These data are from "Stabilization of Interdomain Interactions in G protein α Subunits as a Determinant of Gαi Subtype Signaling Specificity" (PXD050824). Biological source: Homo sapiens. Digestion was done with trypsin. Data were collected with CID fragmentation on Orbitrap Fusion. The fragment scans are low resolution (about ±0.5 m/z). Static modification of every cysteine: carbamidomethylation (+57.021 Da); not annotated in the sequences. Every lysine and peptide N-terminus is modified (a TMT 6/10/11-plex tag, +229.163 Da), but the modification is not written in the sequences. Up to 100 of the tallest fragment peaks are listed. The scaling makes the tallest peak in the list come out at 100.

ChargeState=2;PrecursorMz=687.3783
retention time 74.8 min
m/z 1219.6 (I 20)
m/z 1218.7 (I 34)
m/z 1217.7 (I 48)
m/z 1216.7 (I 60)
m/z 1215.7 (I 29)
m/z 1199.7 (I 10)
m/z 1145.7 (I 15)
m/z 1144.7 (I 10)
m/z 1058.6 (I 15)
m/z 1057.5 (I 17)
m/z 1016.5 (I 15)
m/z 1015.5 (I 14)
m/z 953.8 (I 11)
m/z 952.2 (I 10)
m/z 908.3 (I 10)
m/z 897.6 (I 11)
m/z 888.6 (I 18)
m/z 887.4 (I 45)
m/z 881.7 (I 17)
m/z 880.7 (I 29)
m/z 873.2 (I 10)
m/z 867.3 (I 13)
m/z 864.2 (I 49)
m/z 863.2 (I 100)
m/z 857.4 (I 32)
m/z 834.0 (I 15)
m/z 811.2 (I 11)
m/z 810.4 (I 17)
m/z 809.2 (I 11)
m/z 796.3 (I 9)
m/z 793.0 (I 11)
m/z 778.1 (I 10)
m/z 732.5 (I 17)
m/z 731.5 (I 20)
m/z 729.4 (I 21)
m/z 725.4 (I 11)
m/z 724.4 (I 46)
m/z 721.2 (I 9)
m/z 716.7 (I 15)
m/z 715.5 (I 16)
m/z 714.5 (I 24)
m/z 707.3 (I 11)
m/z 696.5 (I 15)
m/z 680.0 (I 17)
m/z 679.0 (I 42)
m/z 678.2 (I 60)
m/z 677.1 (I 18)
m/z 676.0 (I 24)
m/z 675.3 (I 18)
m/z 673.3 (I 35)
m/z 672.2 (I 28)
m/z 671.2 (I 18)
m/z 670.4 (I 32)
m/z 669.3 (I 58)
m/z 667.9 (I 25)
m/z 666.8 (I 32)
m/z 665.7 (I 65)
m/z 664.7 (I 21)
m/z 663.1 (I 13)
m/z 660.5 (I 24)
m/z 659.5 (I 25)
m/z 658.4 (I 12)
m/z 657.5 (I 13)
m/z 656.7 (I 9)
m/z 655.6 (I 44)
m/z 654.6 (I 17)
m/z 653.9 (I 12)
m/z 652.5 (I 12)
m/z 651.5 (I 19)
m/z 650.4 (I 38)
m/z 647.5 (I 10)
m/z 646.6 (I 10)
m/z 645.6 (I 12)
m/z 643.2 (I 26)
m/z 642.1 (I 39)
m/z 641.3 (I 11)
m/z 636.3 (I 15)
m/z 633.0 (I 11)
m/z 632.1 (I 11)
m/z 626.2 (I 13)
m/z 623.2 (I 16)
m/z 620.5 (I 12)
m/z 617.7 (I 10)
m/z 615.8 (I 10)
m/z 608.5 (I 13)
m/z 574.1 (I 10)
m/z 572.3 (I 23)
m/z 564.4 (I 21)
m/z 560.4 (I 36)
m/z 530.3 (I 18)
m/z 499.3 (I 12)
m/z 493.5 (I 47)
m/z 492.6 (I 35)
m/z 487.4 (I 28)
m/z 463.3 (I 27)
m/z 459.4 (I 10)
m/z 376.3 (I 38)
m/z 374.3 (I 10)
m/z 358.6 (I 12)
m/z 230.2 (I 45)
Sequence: SGLYCSTK
ID confidence: good, 90%
Next best: none
Modifications: only the fixed ones | Chemical formula: C54[13C]8H102N12[15N]2O18S | Calculated mass: 1372.7426 Da | Precursor mass error: -0.4 ppm | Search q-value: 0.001 | Protein match: Growth factor receptor-bound protein 10 (GRB10, Q13322) | Neutral mass: 1372.742 Da | Residues whose order the peaks leave open: none
What each peak is: 374.3: b2, 376.3: y1, 459.4: a3 or y2-H2O, 487.4: b3, 564.4: y3, 650.4: b4, 651.5: b4 13C, 678.2: precursor-H2O 2+, 724.4: y4, 725.4: y4 13C, 810.4: b5, 811.2: b5 13C, 887.4: y5, 897.6: b6, 1057.5: y7